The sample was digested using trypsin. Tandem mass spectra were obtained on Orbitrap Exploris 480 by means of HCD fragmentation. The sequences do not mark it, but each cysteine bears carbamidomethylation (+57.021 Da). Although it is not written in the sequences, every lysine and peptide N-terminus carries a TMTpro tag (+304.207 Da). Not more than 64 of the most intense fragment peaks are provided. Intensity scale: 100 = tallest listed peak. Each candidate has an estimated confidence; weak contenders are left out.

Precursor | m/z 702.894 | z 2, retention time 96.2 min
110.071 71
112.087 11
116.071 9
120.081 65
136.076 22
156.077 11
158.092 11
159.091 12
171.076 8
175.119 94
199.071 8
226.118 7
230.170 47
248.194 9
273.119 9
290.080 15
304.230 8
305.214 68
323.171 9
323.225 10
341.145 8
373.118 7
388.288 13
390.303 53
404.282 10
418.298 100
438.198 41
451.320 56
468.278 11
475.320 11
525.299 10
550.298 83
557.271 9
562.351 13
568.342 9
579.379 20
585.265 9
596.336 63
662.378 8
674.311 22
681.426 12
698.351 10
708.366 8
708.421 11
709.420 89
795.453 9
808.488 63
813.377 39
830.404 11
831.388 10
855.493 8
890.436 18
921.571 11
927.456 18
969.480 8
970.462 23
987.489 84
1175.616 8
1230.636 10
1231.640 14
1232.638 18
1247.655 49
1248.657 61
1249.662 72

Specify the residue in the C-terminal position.
Residue: arginine (R).

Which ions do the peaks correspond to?
175.119  y1
550.298  y4
890.436  y7
987.489  y8
418.298  b1
855.493  b5
158.092  y1-NH3
273.119  y2-NH3
969.480  y8-H2O
970.462  y8-NH3
390.303  a1
323.171  internal PPQ
341.145  internal PQD
438.198  internal PPQD
585.265  internal PPQDF
698.351  internal PPQDFL
112.087  immonium R-NH3
120.081  immonium F
305.214  tag ion

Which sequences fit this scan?
1. LPPQDFLDR (0.99)
Probable co-eluting peptide: YGALVICETSEQK [z=3] - y1 451.320, b2 525.299, y2 579.379, b3 596.336, y3 708.421, b4 709.420, y4 795.453, b5 808.488, b6 921.571